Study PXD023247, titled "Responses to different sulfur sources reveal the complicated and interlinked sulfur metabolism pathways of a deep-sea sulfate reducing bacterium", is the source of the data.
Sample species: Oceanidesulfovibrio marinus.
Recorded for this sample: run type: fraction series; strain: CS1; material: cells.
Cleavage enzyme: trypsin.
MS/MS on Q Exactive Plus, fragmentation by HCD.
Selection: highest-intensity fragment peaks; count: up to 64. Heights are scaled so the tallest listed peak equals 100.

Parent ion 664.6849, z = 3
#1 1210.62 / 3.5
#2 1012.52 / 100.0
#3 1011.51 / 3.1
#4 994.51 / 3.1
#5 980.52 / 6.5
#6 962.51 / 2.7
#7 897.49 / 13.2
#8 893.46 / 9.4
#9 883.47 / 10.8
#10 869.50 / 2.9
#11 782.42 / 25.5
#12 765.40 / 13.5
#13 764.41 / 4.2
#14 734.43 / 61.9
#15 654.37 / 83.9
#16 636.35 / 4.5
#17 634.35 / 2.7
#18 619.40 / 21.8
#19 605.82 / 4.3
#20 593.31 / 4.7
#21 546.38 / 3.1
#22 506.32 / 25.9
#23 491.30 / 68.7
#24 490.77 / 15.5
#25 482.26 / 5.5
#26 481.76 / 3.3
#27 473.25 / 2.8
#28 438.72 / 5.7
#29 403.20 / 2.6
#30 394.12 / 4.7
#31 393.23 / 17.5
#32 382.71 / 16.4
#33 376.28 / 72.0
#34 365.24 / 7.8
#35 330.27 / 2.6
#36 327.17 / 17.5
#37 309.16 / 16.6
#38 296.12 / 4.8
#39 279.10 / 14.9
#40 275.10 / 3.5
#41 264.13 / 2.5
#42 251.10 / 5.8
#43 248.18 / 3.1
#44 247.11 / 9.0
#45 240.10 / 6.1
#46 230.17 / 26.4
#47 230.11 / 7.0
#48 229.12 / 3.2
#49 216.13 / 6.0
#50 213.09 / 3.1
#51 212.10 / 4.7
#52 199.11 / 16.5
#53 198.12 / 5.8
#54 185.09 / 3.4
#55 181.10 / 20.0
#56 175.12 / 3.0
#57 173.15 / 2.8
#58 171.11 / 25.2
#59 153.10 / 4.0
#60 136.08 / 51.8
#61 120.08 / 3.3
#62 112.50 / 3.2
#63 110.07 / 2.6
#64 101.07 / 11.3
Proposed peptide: [TMT6plex]-YLLDYDPTQYDK[TMT6plex]
Confidence in the match: near certain
Molecular formula: C87[13C]8H140N16[15N]2O28 | Bonds covered: 11 of 11 | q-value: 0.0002 | Measured neutral mass: 1991.033 Da
What each peak is:
101.07 Q immonium
136.08 Y immonium
171.11 PT-CO internal
181.10 PT-H2O internal
185.09 DP-CO internal
199.11 PT internal
212.10 TQ-H2O internal
213.09 DP internal
229.12 LD internal
230.11 TQ internal
230.17 intact tag
251.10 DY-CO internal
279.10 DY internal
309.16 PTQ-H2O internal
327.17 PTQ internal
365.24 a1
376.28 y1
382.71 y4-H2O(2+)
393.23 b1
394.12 DYD internal
481.76 y6-H2O(2+)
482.26 y6-NH3(2+)
490.77 y6(2+)
491.30 y2
506.32 b2
619.40 b3
636.35 y3-H2O
654.37 y3
734.43 b4
764.41 y4-H2O
765.40 y4-NH3
782.42 y4
869.50 a5
883.47 y5
897.49 b5
962.51 y6-H2O
980.52 y6
994.51 b6-H2O
1012.52 b6
1210.62 b8